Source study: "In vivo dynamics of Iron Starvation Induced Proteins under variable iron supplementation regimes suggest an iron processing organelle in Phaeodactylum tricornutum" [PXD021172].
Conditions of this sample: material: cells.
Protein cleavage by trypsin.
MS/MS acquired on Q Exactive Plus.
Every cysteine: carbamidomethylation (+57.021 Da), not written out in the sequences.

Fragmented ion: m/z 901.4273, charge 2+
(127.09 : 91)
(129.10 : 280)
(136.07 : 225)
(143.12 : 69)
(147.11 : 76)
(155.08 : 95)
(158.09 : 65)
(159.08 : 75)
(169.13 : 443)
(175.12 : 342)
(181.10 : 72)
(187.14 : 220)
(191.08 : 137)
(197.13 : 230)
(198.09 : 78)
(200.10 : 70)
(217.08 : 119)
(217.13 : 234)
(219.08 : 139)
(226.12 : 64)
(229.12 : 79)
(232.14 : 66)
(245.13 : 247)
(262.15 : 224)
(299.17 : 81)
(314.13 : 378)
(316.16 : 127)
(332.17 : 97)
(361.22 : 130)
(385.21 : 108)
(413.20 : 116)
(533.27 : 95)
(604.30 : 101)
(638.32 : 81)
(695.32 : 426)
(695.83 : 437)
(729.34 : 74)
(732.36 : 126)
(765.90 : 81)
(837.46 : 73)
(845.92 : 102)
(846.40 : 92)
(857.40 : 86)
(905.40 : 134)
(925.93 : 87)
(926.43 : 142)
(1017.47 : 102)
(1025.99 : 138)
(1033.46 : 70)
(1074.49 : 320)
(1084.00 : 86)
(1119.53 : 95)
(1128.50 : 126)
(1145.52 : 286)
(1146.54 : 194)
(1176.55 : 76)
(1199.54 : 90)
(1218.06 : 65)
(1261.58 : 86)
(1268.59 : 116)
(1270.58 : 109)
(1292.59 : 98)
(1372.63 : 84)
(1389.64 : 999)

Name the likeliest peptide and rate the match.
TDPVPFAGGNNQAGDVSR
Assignment confidence: very high, 99%

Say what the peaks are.
y1 +R = 175.12, y2 +S = 262.15, y3 +V = 361.22, y5 +GD = 533.27, y6 +A = 604.30, y7 +Q = 732.36, y8 +N = 846.40, y10 +GN = 1017.47, y11 +G = 1074.49, y12 +A = 1145.52, y13 +F = 1292.59, y14 +P = 1389.64, y14++ = 695.32, b2 +TD = 217.08, b3 +P = 314.13, b4 +V = 413.20, y1-NH3 = 158.09, y2-NH3 = 245.13, y12-NH3 = 1128.50, y14-NH3 = 1372.63, a4 = 385.21, internal PV-CO = 169.13, internal PV = 197.13, internal QA = 200.10, internal PFA = 316.16, y14++ isotope = 695.83

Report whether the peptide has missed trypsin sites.
There are none.